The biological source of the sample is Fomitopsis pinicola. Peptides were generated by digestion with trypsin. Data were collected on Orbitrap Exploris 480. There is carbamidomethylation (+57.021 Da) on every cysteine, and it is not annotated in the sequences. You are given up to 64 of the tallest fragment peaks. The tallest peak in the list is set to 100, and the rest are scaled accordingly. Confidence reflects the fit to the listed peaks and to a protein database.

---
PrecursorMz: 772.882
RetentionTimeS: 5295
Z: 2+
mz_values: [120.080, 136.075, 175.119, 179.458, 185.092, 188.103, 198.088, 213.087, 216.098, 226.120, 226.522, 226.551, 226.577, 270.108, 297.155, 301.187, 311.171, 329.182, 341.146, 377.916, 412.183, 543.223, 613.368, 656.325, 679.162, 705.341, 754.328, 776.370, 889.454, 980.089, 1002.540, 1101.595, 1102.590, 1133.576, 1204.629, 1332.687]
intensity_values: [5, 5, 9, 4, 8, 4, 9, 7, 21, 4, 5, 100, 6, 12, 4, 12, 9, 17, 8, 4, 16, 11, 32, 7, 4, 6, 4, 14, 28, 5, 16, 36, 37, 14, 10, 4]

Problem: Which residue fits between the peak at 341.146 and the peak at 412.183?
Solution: Measured gap 71.037 versus residue mass 71.037: a match to alanine (A).

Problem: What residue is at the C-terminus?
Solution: Arginine, symbol R.

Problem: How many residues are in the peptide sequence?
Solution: It contains 14 residues.

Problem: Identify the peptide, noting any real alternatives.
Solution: DPGAAMIIAELCQR
Estimated confidence: 99%

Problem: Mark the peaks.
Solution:
m/z 889.454: y7
m/z 1002.540: y8
m/z 412.183: b5
m/z 1133.576: y9
m/z 776.370: y6
m/z 270.108: b3
m/z 543.223: b6
m/z 1204.629: y10
m/z 175.119: y1
m/z 185.092: a2
m/z 341.146: b4
m/z 213.087: b2
m/z 705.341: y5
m/z 297.155: PGAA internal
m/z 1332.687: y12
m/z 226.120: PGA internal

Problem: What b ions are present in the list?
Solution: b2, b3, b4, b5 and b6.

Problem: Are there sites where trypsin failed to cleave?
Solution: Missed cleavages: none.

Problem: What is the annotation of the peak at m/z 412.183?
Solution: That's b5 at m/z 412.183, in other words the first 5 residues (DPGAA), charge 1+.

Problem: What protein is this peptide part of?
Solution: methylmalonate-semialdehyde dehydrogenase (CoA acylating) (DAEQUDRAFT_722405, A0A165T178, Daedalea quercina), residues 227 to 240; it is shared, with other genes numbering 1.